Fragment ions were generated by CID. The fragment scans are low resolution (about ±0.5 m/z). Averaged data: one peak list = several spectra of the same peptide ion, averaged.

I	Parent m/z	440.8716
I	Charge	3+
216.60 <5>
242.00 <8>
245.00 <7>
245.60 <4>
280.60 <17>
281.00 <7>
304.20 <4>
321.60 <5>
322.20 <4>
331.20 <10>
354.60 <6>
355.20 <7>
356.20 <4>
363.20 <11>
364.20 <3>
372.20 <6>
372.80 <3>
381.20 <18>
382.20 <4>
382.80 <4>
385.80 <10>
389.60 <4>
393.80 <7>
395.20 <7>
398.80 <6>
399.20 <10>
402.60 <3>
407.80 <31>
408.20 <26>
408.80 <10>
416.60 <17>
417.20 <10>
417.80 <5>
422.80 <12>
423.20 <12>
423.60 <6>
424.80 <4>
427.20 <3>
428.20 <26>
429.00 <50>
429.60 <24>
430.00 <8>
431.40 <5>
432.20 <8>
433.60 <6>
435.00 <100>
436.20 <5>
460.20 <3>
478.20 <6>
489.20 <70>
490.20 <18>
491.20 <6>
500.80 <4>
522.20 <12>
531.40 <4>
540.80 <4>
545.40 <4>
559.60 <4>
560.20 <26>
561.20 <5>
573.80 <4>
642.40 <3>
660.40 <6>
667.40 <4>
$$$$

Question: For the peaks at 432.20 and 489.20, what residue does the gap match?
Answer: It works out to 57.00, which fits glycine (G) (residue mass 57.02).

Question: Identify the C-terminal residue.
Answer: Arginine [R].

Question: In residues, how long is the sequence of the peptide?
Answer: 11 amino acid residues.

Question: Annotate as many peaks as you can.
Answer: 242.00 b2-H2O, 280.60 y5 2+, 304.20 y2, 381.20 b6 2+, 407.80 b7-H2O 2+, 416.60 b7 2+, 432.20 y3, 435.00 parent-H2O 3+, 489.20 y4, 490.20 y4 iso1, 560.20 y5, 561.20 y5 iso1

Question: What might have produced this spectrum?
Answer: MQVWDTAGQER
P(correct): 99%

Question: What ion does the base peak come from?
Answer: The peak at m/z 435.00 is parent-H2O 3+: the whole peptide after loss of water.

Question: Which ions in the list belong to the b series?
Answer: b6 and b7.

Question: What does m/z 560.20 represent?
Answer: m/z 560.20: y5, the last 5 residues (AGQER), charge 1+.

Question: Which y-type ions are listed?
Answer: y2, y3, y4 and y5.